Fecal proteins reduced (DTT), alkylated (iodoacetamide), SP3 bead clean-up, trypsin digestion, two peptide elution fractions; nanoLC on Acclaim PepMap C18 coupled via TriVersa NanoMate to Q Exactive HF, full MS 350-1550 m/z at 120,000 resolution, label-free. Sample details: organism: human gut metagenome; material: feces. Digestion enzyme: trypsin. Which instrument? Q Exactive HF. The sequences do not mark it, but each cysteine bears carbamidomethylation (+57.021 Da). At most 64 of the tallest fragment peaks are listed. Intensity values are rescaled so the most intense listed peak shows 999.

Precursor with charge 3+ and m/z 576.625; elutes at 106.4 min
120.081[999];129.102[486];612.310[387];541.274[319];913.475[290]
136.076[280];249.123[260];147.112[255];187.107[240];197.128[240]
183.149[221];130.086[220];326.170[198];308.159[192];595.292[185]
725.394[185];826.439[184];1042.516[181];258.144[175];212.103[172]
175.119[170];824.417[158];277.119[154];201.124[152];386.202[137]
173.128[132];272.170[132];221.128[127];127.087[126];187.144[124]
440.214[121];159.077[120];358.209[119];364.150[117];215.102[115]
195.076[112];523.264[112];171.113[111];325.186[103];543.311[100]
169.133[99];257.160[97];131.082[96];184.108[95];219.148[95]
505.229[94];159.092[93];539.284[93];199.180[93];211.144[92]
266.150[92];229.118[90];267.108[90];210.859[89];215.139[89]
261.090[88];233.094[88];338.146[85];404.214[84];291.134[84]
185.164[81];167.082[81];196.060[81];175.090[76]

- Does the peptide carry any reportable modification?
  No, nothing to report.

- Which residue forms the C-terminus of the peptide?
  The residue is lysine (K).

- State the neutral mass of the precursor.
  1726.853 Da, i.e. (m/z − 1.00728) × 3.

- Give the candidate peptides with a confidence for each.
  {"NPLDVFESTLAHEQK": "near certain, 99%"}

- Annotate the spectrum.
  {"120.081": "imm(F)", "129.102": "y1-H2O", "130.086": "y1-NH3", "147.112": "y1", "183.149": "int PL-CO", "184.108": "a2", "187.107": "int DV-CO", "187.144": "int TL-CO", "195.076": "b2-NH3", "197.128": "int TL-H2O", "201.124": "int LD-CO", "211.144": "int PL", "212.103": "b2", "215.102": "int DV", "215.139": "int TL", "229.118": "int LD", "249.123": "int FE-CO", "257.160": "y2-H2O", "258.144": "y2-NH3", "267.108": "int HE", "277.119": "int FE", "308.159": "b3-NH3", "325.186": "b3", "326.170": "int PLD", "338.146": "int AHE", "364.150": "int FES", "386.202": "y3-H2O", "404.214": "y3", "440.214": "b4", "523.264": "y4-H2O", "539.284": "b5", "541.274": "y4", "595.292": "y10++", "612.310": "y5", "725.394": "y6", "826.439": "y7", "913.475": "y8", "1042.516": "y9"}

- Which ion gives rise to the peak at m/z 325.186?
  Ion b3 is the peak at m/z 325.186: the first 3 residues (NPL), charge 1+.

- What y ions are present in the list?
  y1, y3, y4, y5, y6, y7, y8, y9 and y10.